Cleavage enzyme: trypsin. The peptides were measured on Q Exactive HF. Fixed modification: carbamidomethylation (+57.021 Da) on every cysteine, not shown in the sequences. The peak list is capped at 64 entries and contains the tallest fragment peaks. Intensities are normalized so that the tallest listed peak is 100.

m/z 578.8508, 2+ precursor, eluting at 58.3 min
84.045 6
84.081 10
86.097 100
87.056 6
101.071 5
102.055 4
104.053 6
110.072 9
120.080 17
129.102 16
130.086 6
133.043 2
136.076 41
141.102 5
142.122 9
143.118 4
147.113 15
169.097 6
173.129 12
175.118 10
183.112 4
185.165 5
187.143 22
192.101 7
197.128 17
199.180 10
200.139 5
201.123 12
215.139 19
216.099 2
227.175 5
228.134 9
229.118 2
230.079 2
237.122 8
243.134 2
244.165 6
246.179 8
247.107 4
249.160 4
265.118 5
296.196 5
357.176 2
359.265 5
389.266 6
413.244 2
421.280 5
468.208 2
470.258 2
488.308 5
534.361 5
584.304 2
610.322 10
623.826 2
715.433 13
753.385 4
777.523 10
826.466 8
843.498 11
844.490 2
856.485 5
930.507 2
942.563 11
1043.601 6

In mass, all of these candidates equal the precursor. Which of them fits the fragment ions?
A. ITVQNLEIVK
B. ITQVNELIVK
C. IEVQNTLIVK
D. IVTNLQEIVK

ITVQNLEIVK, candidate A. Count the b and y ions that match: 9 for A, 7 for B, 7 for C and 6 for D.

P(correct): 0.99
Ions assigned: [(86.097, "L/I immonium"), (187.143, "a2+"), (215.139, "b2+"), (197.128, "b2-H2O+"), (129.102, "y1-H2O+"), (147.113, "y1+"), (715.433, "y6+"), (173.129, "internal TV-CO"), (201.123, "internal TV"), (942.563, "y8+"), (843.498, "y7+"), (84.081, "K-NH3 immonium"), (228.134, "internal VQ"), (826.466, "y7-NH3+"), (246.179, "y2+"), (1043.601, "y9+"), (84.045, "E-H2O immonium"), (87.056, "N immonium"), (130.086, "y1-NH3+"), (296.196, "b3-H2O+"), (101.071, "Q immonium"), (359.265, "y3+"), (200.139, "internal VQ-CO"), (488.308, "y4+"), (102.055, "E immonium"), (183.112, "internal TV-H2O"), (357.176, "internal NLE"), (413.244, "y7-H2O++"), (243.134, "internal LE"), (470.258, "internal NLEI")]